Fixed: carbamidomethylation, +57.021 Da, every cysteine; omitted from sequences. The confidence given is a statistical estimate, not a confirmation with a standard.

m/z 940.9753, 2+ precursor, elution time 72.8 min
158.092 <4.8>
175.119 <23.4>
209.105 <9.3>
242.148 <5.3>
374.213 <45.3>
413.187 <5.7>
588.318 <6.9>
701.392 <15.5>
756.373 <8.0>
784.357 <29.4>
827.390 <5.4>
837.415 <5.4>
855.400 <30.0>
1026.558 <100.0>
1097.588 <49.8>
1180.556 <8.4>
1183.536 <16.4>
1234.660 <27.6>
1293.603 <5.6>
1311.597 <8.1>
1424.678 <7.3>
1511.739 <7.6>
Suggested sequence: LAEEGFHAPLDLVDGAAR
Confidence: 0.90
Mods: none; Share of listed intensity explained: 82%; Backbone bonds with an ion: 7 of 17; Neutral mass: 1879.936 Da
Annotated peaks: {"y1": 175.12, "y4": 374.21, "y6": 588.32, "y7": 701.39, "y10": 1026.56, "y11": 1097.59, "y12": 1234.66, "b7": 784.36, "b8": 855.40, "b11": 1180.56, "y1-NH3": 158.09, "internal-HA": 209.11}

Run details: This one is from Microbacterium sp. Conditions of this sample: strain: HG3. For digestion, trypsin was used. Acquisition instrument: Q Exactive HF.